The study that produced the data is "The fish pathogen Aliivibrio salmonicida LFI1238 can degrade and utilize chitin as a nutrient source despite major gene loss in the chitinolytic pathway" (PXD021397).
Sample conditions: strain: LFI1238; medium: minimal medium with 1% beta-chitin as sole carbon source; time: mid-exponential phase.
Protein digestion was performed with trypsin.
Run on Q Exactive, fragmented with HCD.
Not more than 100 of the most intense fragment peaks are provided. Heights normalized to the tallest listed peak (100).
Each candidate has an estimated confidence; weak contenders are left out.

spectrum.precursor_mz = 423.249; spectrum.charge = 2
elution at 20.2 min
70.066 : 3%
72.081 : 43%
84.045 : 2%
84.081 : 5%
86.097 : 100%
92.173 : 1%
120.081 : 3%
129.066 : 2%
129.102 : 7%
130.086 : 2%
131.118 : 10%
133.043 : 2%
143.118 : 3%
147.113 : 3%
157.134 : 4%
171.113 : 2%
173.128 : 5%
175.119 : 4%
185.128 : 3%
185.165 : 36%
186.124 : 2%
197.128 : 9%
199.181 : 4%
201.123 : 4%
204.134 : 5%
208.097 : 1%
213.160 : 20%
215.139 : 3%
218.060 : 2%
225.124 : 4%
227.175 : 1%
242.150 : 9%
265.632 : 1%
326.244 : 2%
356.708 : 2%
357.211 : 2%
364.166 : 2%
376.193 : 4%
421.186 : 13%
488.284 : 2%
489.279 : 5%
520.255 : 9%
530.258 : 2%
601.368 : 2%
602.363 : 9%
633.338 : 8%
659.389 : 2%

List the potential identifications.
VLLVGC[+57.0215]GK (confidence 99%)

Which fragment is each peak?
[(72.081, "V immonium"), (84.081, "K-NH3 immonium"), (86.097, "L/I immonium"), (129.102, "y1-H2O"), (130.086, "y1-NH3"), (133.043, "C(cam) immonium"), (147.113, "y1"), (185.165, "a2"), (186.124, "y2-H2O"), (199.181, "int LL-CO"), (204.134, "y2"), (213.160, "b2"), (218.060, "int GC[+57.0215]"), (227.175, "int LL"), (326.244, "b3"), (364.166, "y3"), (421.186, "y4"), (520.255, "y5"), (633.338, "y6")]

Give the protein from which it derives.
Probable cytosol aminopeptidase (pepA, B6EMT2), residues 73 to 80.

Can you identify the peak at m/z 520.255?
The peak at m/z 520.255 is the ion y5, which here means the last 5 residues (VGCGK), charge 1+.

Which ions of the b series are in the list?
b2 and b3.